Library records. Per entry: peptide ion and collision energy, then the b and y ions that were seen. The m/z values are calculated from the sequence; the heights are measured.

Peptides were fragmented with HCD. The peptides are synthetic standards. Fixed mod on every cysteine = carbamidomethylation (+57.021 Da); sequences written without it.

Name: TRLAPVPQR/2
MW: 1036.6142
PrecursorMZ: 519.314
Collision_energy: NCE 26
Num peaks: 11
175.119 999 y1
258.156 489 b2
371.240 122 b3
400.230 224 y3
442.277 184 b4
468.791 82 y8²⁺
596.352 530 y5
638.398 938 b6
667.389 265 y6
780.473 693 y7
863.510 489 b8

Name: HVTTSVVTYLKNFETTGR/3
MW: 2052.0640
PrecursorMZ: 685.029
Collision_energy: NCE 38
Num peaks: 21
175.119 519 y1
232.140 40 y2
237.135 729 b2
333.188 120 y3
338.182 60 b3
413.227 110 b8²⁺
434.236 360 y4
476.746 60 y8²⁺
526.262 180 b5
563.278 210 y5
625.330 370 b6
710.347 400 y6
724.399 190 b7
824.390 999 y7
858.452 40 y15²⁺
952.485 679 y8
988.510 40 b9
1065.569 400 y9
1228.632 230 y10
1329.680 390 y11
1428.748 160 y12

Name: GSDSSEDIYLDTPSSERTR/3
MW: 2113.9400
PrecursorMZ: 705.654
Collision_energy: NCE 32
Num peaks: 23
145.061 170 b2
175.119 50 y1
260.088 120 b3
276.167 10 y2
347.120 150 b4
416.717 110 y7²⁺
432.268 50 y3
434.152 30 b5
467.241 999 y8²⁺
524.755 180 y9²⁺
581.297 310 y10²⁺
662.828 969 y11²⁺
678.221 10 b7
719.370 689 y12²⁺
776.884 809 y13²⁺
791.305 10 b8
832.427 150 y7
841.405 639 y14²⁺
884.921 869 y15²⁺
928.437 619 y16²⁺
933.475 170 y8
985.951 360 y17²⁺
1048.502 20 y9

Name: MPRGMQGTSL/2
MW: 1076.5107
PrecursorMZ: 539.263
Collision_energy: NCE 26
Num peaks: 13
132.102 250 y1
219.134 999 y2
320.182 30 y3
377.203 30 y4
379.675 30 b7²⁺
430.199 90 b8²⁺
473.742 210 y9²⁺
505.262 40 y5
573.264 120 b5
701.322 270 b6
758.344 210 b7
849.425 40 y8
859.391 759 b8